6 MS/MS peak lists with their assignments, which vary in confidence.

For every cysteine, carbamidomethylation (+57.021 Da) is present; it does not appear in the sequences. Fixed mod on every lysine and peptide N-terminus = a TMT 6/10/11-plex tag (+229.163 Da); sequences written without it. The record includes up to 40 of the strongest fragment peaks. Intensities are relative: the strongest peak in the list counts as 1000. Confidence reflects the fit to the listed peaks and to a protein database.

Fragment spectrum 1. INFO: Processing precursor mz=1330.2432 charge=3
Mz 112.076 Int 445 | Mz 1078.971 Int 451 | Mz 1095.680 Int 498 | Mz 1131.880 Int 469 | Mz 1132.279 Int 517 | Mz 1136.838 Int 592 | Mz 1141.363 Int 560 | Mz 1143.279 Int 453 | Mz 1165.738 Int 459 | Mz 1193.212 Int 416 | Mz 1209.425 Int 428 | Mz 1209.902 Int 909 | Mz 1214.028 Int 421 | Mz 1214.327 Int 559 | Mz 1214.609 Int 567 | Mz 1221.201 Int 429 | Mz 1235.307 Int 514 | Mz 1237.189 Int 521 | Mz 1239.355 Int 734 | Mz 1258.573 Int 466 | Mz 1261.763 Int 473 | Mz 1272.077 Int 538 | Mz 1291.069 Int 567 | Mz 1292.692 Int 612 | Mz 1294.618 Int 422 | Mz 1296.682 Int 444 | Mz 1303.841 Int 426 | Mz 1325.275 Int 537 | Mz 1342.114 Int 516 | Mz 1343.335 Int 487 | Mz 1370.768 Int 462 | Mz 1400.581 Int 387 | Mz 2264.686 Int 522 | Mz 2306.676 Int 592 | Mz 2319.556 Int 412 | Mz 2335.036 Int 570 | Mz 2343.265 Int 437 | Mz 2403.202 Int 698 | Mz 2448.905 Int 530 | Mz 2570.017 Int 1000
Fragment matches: no assignments
Peptide: not identified

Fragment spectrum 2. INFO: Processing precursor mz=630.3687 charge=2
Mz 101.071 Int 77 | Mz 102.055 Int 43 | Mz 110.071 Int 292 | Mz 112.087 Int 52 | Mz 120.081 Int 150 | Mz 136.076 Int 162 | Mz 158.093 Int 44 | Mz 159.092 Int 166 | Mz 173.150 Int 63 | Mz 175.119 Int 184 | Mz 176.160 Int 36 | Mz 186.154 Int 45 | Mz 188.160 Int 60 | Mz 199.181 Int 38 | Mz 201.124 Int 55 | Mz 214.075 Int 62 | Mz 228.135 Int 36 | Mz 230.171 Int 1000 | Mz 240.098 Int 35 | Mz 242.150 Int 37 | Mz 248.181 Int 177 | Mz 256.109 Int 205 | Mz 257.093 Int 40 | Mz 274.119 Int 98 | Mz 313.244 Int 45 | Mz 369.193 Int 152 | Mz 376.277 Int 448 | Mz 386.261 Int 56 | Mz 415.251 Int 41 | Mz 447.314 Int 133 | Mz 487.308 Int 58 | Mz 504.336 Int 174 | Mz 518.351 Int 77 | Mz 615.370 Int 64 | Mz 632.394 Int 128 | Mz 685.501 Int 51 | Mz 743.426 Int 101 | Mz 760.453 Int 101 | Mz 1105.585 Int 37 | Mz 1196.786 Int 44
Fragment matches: no assignments
Peptide: unidentified

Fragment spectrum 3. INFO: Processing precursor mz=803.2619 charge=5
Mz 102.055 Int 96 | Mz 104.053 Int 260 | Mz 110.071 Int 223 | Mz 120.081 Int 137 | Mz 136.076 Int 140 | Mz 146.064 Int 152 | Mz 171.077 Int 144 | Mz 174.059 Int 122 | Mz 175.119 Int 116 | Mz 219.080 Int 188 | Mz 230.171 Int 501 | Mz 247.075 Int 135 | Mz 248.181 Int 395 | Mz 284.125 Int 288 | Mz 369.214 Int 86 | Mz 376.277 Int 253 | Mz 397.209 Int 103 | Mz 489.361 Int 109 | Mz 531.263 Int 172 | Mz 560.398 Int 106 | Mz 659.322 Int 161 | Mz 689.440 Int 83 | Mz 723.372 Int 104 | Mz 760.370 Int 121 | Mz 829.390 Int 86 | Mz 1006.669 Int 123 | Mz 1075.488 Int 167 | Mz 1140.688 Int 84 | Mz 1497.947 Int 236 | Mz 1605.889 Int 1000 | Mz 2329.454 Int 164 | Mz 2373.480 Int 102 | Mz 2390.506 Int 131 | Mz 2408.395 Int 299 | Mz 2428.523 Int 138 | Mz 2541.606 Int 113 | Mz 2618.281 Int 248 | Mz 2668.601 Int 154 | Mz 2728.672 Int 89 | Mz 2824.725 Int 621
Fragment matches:
175.119  y1 +R
1140.688  y7
1497.947  y8 +K
2329.454  y13
2428.523  y14 +V
2541.606  y15 +I
2824.725  y18 +PAD
531.263  b3 +EGD
659.322  b4 +Q
760.370  b5 +T
1075.488  b8 +SNN
829.390  b6-18
284.125  int PAD
397.209  int IPAD
102.055  Imm-E
110.071  Imm-H
120.081  Imm-F
230.171  intact tag
Peptide: EGDQTSNNIPADIVFVLKDKPHNIFKR [0.90]
Bonds covered: 11 of 26
Taxon: Homo sapiens

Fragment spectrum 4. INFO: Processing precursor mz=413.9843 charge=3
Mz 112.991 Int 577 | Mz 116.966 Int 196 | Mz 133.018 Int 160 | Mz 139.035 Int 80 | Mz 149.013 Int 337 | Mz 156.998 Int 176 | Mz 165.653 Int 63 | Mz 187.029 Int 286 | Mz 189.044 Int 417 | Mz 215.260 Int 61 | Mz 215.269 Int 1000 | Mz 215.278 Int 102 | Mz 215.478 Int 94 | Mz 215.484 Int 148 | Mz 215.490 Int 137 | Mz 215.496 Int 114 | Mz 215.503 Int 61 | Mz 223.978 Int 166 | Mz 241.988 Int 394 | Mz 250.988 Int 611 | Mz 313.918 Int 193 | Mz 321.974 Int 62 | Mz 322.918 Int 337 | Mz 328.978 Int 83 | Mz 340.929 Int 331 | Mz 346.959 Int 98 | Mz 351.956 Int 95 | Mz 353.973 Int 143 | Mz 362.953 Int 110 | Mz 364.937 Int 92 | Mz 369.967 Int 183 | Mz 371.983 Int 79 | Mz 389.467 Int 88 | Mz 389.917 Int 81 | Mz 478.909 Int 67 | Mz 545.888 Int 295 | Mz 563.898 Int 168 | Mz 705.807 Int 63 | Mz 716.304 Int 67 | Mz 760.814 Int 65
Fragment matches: no assignments
Peptide: unknown

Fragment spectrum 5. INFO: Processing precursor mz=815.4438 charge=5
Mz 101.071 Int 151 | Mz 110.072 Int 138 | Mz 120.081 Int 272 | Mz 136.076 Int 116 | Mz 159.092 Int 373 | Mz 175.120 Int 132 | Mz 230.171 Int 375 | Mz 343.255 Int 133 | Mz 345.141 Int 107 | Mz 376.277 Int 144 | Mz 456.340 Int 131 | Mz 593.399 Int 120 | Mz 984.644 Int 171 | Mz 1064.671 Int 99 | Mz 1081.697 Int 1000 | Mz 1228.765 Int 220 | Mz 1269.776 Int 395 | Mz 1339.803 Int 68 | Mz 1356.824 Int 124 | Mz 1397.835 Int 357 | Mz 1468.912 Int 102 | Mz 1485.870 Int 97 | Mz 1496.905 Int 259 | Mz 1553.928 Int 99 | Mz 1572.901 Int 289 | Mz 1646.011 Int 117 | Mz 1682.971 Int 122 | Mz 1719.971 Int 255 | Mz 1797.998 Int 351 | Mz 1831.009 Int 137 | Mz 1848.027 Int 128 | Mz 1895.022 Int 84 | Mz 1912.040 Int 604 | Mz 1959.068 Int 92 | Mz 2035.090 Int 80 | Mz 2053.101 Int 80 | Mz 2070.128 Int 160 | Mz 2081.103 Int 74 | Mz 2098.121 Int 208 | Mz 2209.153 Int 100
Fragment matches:
175.120  y1 +R
984.644  y6
1081.697  y7 +P
1228.765  y8 +F
1356.824  y9 +Q
1485.870  y10 +E
1572.901  y11 +S
1719.971  y12 +F
1848.027  y13 +Q
343.255  b1 +I
456.340  b2 +L
593.399  b3 +H
1269.776  b7
1397.835  b8 +Q
1496.905  b9 +V
1553.928  b10 +G
1682.971  b11 +E
1797.998  b12 +D
1912.040  b13 +N
2098.121  b14 +W
1064.671  y7-17
1339.803  y9-17
1831.009  y13-17
1959.068  y14-17
1895.022  b13-17
2081.103  b14-17
2209.153  b15-17
1468.912  a9
2070.128  a14
345.141  int SEQ
101.071  Imm-Q
110.072  Imm-H
120.081  Imm-F
159.092  Imm-W
230.171  intact tag
Peptide: ILHGFKDQVGEDNWQQFSEQFPPLLKER [0.99]
Bonds covered: 20 of 27
Taxon: Homo sapiens

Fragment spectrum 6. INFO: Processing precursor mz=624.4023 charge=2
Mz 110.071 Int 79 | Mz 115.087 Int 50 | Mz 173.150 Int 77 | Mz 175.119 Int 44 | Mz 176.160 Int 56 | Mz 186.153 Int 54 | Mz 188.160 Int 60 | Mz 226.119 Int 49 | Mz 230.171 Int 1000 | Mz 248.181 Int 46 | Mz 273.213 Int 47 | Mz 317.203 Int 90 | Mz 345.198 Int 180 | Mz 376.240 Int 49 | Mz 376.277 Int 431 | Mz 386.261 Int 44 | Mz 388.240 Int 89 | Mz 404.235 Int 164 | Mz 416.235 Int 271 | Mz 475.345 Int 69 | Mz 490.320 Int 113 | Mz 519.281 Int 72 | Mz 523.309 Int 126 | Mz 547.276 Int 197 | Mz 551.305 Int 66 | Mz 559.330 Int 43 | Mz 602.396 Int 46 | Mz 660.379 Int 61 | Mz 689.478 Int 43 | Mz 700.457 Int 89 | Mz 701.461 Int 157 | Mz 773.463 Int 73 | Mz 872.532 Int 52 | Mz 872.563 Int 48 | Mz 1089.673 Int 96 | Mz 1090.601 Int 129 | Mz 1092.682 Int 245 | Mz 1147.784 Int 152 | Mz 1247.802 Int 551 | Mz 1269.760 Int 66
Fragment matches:
376.277  y1 +K
475.345  y2 +V
689.478  y4 +TI
345.198  b1 +D
559.330  b3 +TL
660.379  b4 +T
773.463  b5 +I
872.532  b6 +V
317.203  a1
1247.802  p
230.171  intact tag
Peptide: DTLTIVK [0.65]

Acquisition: Taxon: Homo sapiens. The enzyme used for digestion was trypsin. Note that the instrument was Q Exactive HF-X. Fragments with a clear isotope pattern were recalculated as singly charged ions.